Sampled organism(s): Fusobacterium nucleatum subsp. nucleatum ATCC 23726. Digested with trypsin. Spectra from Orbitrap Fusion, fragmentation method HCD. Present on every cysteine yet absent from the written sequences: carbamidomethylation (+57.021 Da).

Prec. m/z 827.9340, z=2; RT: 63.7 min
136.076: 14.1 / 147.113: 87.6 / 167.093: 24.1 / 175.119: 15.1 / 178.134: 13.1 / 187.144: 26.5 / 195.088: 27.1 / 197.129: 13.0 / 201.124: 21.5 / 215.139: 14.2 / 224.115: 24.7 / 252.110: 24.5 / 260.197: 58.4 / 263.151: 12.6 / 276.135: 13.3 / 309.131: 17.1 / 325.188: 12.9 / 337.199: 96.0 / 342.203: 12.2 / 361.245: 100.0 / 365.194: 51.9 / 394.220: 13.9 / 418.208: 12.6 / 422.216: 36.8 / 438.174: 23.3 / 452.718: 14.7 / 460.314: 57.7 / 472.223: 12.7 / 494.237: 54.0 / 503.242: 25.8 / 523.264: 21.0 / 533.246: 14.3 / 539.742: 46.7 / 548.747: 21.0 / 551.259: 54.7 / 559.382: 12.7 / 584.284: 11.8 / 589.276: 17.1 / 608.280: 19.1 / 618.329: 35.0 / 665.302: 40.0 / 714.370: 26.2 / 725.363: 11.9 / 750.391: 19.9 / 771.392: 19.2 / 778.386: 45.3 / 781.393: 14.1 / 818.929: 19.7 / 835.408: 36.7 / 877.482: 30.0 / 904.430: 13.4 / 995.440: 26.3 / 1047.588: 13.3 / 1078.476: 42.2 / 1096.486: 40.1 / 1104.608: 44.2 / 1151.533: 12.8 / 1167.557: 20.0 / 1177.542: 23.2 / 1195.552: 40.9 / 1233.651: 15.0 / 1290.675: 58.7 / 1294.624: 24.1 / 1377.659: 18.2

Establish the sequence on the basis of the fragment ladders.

A precursor at m/z 827.9340 with charge 2+ means a neutral mass of 1653.853 Da.

y series | from C-terminus | start H2O + H+ (19.018):
y1 147.113: +128.095 = K
y2 260.197: +113.084 = L/I
y3 361.245: +101.048 = T
y4 460.314: +99.069 = V
y5 559.382: +99.068 = V
y ion 877.482: +318.100 = an unassigned stretch
y ion 1047.588: +170.106 = possibly A + V, or G + L/I
y ion 1104.608: +57.020 = G
y ion 1233.651: +129.043 = E
y ion 1290.675: +57.024 = G
What remains between the final y ion and the whole peptide (MH+)? 364.19 = an unassigned stretch

b ions read from the N-terminal end; the starting point is a proton (1.007):
b ion 365.194: +364.187 = an unassigned stretch
b ion 422.216: +57.022 = G
b ion 551.259: +129.043 = E
b ion 608.280: +57.021 = G
b ion 665.302: +57.022 = G
b ion 778.386: +113.084 = L/I
b ion 835.408: +57.022 = G
b ion 995.440: +160.032 = C(+57.02)
b ion 1096.486: +101.046 = T
b ion 1195.552: +99.066 = V
b ion 1294.624: +99.072 = V
The gap from the last b ion to the whole peptide (MH+, less water) is 342.23, which corresponds to an unassigned stretch

The steps fix [364.187]GEGGLGCTVVTLK, where a mass stands for residues that they leave open. Any L could be I.

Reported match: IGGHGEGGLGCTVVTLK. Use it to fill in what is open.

364.187 Da is IGGH, whose residues add up to 364.186.
Its calculated mass is 1653.851 Da, and the precursor gives 1653.853.

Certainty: 99%
Fragment assignments: 147.113 (y1+); 167.093 (internal GH-CO); 187.144 (internal TL-CO); 195.088 (internal GH); 197.129 (internal TL-H2O); 201.124 (internal TV); 215.139 (internal TL); 252.110 (internal GGH); 260.197 (y2+); 309.131 (internal GGHG); 337.199 (a4+); 361.245 (y3+); 365.194 (b4+); 394.220 (a5+); 418.208 (b10++); 422.216 (b5+); 460.314 (y4+); 523.264 (a6+); 533.246 (b6-H2O+); 539.742 (b12-H2O++); 548.747 (b12++); 551.259 (b6+); 559.382 (y5+); 589.276 (b13-H2O++); 608.280 (b7+); 665.302 (b8+); 714.370 (y14++); 750.391 (a9+); 771.392 (y16++); 778.386 (b9+); 818.929 (parent-H2O++); 835.408 (b10+); 877.482 (y8+); 995.440 (b11+); 1047.588 (y10+); 1078.476 (b12-H2O+); 1096.486 (b12+); 1104.608 (y11+); 1167.557 (a13+); 1177.542 (b13-H2O+); 1195.552 (b13+); 1233.651 (y12+); 1290.675 (y13+); 1294.624 (b14+); 1377.659 (b15-H2O+)